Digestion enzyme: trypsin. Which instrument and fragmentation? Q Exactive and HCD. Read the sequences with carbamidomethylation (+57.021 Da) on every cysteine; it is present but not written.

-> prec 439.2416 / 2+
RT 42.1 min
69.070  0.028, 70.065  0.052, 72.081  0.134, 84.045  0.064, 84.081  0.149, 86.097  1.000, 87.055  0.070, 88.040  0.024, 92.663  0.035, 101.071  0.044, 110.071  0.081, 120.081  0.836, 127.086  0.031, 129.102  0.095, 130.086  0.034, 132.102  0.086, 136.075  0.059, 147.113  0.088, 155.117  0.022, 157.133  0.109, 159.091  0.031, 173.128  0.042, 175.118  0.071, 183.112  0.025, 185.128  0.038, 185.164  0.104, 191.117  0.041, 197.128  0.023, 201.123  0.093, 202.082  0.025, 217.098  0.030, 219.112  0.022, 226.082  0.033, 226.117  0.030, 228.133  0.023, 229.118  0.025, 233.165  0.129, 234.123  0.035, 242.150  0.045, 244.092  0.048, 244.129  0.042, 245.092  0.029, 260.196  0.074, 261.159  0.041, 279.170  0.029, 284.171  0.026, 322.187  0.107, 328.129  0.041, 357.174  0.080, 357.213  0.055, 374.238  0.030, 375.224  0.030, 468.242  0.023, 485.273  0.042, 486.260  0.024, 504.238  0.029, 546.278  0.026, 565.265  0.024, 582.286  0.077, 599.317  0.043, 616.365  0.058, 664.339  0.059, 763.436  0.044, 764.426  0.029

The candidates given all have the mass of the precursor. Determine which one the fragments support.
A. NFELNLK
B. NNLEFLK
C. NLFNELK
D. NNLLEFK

Option A.

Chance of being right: 98%
What each peak is: 84.045 -> imm E-H2O; 84.081 -> imm K-NH3; 86.097 -> imm L/I; 87.055 -> a1; 120.081 -> imm F; 129.102 -> y1-H2O; 130.086 -> y1-NH3; 147.113 -> y1; 228.133 -> int LN; 234.123 -> a2; 245.092 -> b2-NH3; 260.196 -> y2; 357.174 -> int ELN; 357.213 -> y3-NH3; 374.238 -> y3; 504.238 -> b4; 616.365 -> y5; 763.436 -> y6